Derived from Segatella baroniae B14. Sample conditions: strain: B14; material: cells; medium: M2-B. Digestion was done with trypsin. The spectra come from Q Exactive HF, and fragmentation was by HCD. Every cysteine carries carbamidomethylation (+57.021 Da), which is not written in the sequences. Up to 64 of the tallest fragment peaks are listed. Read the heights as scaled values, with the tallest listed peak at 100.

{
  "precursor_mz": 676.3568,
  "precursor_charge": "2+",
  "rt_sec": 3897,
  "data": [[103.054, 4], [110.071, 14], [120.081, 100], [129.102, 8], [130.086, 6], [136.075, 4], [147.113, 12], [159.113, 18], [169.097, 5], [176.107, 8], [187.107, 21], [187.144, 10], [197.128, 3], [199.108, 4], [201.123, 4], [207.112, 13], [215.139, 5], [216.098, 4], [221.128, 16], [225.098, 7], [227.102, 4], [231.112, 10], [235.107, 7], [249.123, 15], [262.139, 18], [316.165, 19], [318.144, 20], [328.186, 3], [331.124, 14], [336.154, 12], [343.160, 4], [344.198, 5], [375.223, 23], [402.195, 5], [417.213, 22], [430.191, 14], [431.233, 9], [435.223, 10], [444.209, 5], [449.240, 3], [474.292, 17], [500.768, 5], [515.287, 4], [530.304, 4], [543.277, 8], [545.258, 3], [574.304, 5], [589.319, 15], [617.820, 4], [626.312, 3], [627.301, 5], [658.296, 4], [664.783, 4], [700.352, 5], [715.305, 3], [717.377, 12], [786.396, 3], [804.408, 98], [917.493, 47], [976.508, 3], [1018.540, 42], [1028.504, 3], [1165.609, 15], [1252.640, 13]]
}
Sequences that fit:
1) VSFTISQDVLDK, 99%
Chemical formula: C60H98N14O21
Precursor mass error: -3.0 ppm
Explained intensity: 87%
Bond coverage: 11 of 11
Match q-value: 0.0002
From protein: Putative lipoprotein (PBR_1095, D8E006)
Position in protein: 438-449
Neutral mass: 1350.699 Da
Assignments: 147.11 y1; 262.14 y2; 375.22 y3; 474.29 y4; 589.32 y5; 717.38 y6; 804.41 y7; 917.49 y8; 1018.54 y9; 1165.61 y10; 1252.64 y11; 187.11 b2; 435.22 b4; 129.10 y1-H2O; 130.09 y1-NH3; 700.35 y6-NH3; 786.40 y7-H2O; 500.77 y9-H2O++; 574.30 y10-H2O++; 617.82 y11-H2O++; 169.10 b2-H2O; 316.17 b3-H2O; 417.21 b4-H2O; 159.11 a2; 187.14 internal-TI-CO; 197.13 internal-TI-H2O; 201.12 internal-IS; 207.11 internal-SF-CO; 215.14 internal-TI; 216.10 internal-SQ; 221.13 internal-FT-CO; 231.11 internal-FT-H2O; 235.11 internal-SF; 249.12 internal-FT; 318.14 internal-SFT-H2O; 328.19 internal-DVL; 331.12 internal-SQD; 336.15 internal-SFT; 343.16 internal-QDV; 430.19 internal-SQDV; 444.21 internal-ISQD; 449.24 internal-SFTI; 120.08 immonium F